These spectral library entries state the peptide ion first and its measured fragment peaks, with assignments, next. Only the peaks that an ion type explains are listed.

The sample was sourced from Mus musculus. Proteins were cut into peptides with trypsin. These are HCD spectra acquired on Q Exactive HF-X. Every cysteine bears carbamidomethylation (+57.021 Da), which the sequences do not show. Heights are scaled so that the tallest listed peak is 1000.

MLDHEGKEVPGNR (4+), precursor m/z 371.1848
102.056, 91 E immonium; 104.053, 399 M immonium; 110.072, 200 H immonium; 112.087, 42 R-NH3 immonium; 175.119, 155 y1
201.124, 96 int(LD-CO); 217.138, 148 a2; 222.122, 586 y4++; 229.119, 75 int(LD); 253.094, 75 int(DH)
289.162, 62 y2; 346.183, 409 y3; 366.177, 56 int(LDH); 374.863, 46 y10+++; 426.206, 97 y4-NH3
443.236, 1000 y4; 450.897, 39 y12+++; 542.310, 75 y5; 561.790, 49 y10++; 619.309, 40 y11++
Certainty: 99%

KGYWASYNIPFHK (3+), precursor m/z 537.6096
110.072, 332 H immonium; 120.081, 121 F immonium; 129.102, 518 y1-H2O; 130.086, 115 y1-NH3; 136.076, 995 Y immonium
147.113, 210 y1; 159.076, 140 int(AS); 159.092, 159 W immonium; 228.134, 75 int(NI); 264.651, 138 y4++
266.161, 153 y2-H2O; 278.114, 107 int(YN); 284.172, 332 y2; 382.188, 175 int(PFH); 431.242, 114 y3
510.287, 90 y4-H2O; 528.296, 1000 y4; 606.306, 131 b5; 641.377, 109 y5; 675.322, 154 b6-H2O
693.333, 267 b6; 755.421, 126 y6; 856.400, 173 b7; 953.419, 91 b8-NH3; 970.445, 338 b8
Certainty: 99%

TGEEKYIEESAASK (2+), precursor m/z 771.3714
102.055, 147 E immonium; 129.102, 951 y1-H2O; 131.082, 92 a2; 147.113, 394 y1; 159.076, 314 b2
216.134, 155 y2-H2O; 234.145, 615 y2; 259.093, 221 int(EE); 288.119, 394 b3; 305.182, 223 y3
376.215, 118 y4; 417.162, 446 b4; 463.251, 204 y5; 527.249, 110 b5-H2O; 545.259, 155 b5
574.760, 112 b10-H2O++; 592.293, 193 y6; 618.803, 184 y11-H2O++; 627.811, 219 y11++; 680.328, 104 a6
703.321, 118 y7-H2O; 708.320, 475 b6; 720.846, 176 y13++; 721.343, 473 y7; 762.371, 708 p-H2O++
821.407, 175 b7; 834.420, 595 y8; 997.481, 1000 y9; 1125.566, 347 y10; 1308.603, 164 b12
Certainty: 99%